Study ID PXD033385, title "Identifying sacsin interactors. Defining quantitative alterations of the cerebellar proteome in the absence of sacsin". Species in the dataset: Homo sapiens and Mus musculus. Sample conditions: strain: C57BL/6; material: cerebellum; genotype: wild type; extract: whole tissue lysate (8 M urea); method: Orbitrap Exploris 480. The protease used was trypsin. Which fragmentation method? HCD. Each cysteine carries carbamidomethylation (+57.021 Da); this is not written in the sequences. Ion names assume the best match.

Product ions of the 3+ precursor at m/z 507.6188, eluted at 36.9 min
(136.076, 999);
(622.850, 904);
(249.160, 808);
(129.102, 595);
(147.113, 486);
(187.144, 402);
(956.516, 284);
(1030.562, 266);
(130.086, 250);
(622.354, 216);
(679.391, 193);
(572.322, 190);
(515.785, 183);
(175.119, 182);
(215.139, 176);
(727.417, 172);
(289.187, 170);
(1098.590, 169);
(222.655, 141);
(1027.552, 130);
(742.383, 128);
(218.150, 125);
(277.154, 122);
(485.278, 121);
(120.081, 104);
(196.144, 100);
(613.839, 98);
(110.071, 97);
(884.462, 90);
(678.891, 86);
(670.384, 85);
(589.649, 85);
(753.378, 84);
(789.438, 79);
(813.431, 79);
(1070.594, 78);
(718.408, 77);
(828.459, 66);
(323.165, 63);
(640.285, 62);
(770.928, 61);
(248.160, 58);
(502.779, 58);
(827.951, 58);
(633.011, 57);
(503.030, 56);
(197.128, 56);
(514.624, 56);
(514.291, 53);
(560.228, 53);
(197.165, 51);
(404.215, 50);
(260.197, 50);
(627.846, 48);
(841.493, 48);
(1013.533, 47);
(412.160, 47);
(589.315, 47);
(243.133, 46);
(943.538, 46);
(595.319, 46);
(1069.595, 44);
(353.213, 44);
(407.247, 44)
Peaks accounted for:
ion	m/z
y1-H2O	129.102
y1-NH3	130.086
Imm-Y	136.076
y1	147.113
IT-CO internal	187.144
IT-H2O internal	197.128
IT internal	215.139
y2	218.150
a2	249.160
b2	277.154
y3	289.187
y4	404.215
b9++	502.779
y10++	515.785
y11++	572.322
y12-H2O++	613.839
y12++	622.850
y13-H2O++	670.384
y13++	679.391
y9	943.538
y10-NH3	1013.533
y10	1030.562
Sequence: YITISGNRVIDAAK (confident)
Modified residues: none | Formula: C67H113N19O21 | Calculated monoisotopic mass: 1519.8358 Da | Explained intensity: 63% | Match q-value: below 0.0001